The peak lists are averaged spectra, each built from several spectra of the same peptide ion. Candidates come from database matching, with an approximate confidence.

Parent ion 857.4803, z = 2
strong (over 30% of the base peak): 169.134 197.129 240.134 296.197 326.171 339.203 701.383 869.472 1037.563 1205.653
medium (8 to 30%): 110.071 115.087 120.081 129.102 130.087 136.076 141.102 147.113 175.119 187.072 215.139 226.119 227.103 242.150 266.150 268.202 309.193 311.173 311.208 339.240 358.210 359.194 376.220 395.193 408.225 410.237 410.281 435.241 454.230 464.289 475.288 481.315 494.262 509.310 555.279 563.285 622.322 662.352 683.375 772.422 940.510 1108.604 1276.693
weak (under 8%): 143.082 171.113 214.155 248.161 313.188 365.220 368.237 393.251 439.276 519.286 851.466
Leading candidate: AAPVVAPAPAPAPEVQTK 99%
Elemental formula: C78H128N20O23; Share of listed intensity explained: 78%; Source protein: Outer membrane protein A (ompA, P0A910); Species: Escherichia coli
Fragment ions: 115.087 [a2], 129.102 [y1-H2O], 130.087 [y1-NH3], 143.082 [b2], 147.113 [y1], 169.134 [internal PV-CO], 171.113 [internal VA], 197.129 [internal PV], 227.103 [internal PE], 240.134 [b3], 248.161 [y2], 266.150 [internal PAP], 296.197 [internal PVV], 311.208 [a4], 326.171 [internal PEV], 339.203 [b4], 358.210 [y3-H2O], 359.194 [y3-NH3], 376.220 [y3], 395.193 [internal PAPE], 454.230 [internal PEVQ], 464.289 [internal PVVAP], 475.288 [y4], 481.315 [a6], 494.262 [internal PAPEV], 509.310 [b6], 519.286 [y10 2+], 555.279 [internal PEVQT], 563.285 [internal PAPAPE], 622.322 [internal PAPEVQ], 683.375 [y6-H2O], 701.383 [y6], 772.422 [y7], 851.466 [y8-H2O], 869.472 [y8], 940.510 [y9], 1037.563 [y10], 1108.604 [y11], 1205.653 [y12], 1276.693 [y13]

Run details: This sample is of Escherichia coli origin. Tandem mass spectra were obtained by HCD.